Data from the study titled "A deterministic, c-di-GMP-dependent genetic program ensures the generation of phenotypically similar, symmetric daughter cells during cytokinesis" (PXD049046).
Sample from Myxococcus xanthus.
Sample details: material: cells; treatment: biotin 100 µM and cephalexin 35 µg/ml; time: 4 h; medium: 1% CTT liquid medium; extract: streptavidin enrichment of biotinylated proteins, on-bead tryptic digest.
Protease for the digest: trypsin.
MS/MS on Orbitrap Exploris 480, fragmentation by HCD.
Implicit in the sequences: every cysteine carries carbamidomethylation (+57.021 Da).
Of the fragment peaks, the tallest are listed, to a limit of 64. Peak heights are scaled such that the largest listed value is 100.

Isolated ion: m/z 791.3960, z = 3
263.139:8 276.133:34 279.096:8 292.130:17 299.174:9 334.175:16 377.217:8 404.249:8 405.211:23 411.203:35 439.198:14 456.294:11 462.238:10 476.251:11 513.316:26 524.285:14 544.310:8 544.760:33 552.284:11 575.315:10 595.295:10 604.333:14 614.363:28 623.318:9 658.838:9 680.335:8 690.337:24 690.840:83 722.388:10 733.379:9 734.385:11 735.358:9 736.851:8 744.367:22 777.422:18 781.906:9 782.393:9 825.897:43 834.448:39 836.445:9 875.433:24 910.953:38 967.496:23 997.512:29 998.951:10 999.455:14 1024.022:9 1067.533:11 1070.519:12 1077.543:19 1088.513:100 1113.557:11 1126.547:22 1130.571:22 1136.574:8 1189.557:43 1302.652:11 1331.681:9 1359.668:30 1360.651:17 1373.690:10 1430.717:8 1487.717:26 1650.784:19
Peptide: FAGYLAVYGAGLTPEEEAEKEK [almost certain, 99%]
Modifications: none
Elemental formula: C108H162N24O36
Error: +3.3 ppm
Protein: DNA topoisomerase 1 (topA, Q84FA2)
Position in protein: 868-889
Species: Myxococcus xanthus
Residues whose order the peaks leave open: F1-A2, P14-E16, A18-E19, K20-K22
Matched peaks: 1088.513 is y9; 825.897 is y15^2; 1189.557 is y10; 910.953 is y17^2; 411.203 is a4; 276.133 is b3; 544.760 is y9^2; 1359.668 is y12; 1487.717 is y14; 875.433 is y16^2; 967.496 is y18^2; 405.211 is internal AGYL; 744.367 is y14^2; 1077.543 is y20^2; 1650.784 is y15; 292.130 is internal AGY; 334.175 is internal GYL; 524.285 is a5; 604.333 is y5; 439.198 is b4; 1070.519 is b11; 1302.652 is y11; 552.284 is b5; 722.388 is b7; 623.318 is b6; 733.379 is y6; 299.174 is internal GAGL; 735.358 is y14-18^2; 263.139 is internal VY; 1430.717 is y13; 404.249 is y3; 680.335 is y12^2
Another precursor seems to contribute: TKGTGVISAEDAIEYGYTGPALR (3+), giving 456.294 is y4; 513.316 is y5; 544.310 is b6; 614.363 is y6; 777.422 is y7; 834.448 is y8; 997.512 is y9; 1130.571 is b12